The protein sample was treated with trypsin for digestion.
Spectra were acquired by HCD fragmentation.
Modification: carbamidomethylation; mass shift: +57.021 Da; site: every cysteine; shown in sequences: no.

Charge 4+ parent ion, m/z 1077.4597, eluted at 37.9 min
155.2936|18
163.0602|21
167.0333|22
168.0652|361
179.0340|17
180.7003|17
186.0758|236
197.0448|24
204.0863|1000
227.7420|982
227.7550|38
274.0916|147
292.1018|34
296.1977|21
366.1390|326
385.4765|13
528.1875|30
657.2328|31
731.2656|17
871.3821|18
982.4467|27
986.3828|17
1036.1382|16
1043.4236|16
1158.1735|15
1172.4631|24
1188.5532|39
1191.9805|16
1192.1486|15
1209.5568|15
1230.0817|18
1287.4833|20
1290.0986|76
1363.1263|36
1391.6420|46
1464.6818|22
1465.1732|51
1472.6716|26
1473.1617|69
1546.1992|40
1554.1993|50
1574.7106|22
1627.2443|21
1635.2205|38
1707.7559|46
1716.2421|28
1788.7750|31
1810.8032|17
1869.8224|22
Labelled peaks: y6 = 871.38, y8 +GD = 1043.42, y9 +E = 1172.46, y10 +D = 1287.48, b3-H2O = 296.20, oxonium HexNAc-2H2O = 168.07, oxonium HexNAc-H2O = 186.08, oxonium HexNAc = 204.09, oxonium HexHexNAc = 366.14, oxonium Hex2HexNAc = 528.19, Y4+++ = 1036.14, Y0++ = 1188.55, Y1++ = 1290.10, Y1+Fuc++ = 1363.13, Y2++ = 1391.64, Y2+Fuc++ = 1464.68, Y3++ = 1472.67, Y2+Fuc++ iso1 = 1465.17, Y3++ iso1 = 1473.16
Putative peptide: VLTLANFTTKDEGDYMCELR carrying about 1931 Da of N-glycan of unsettled composition, probability 90%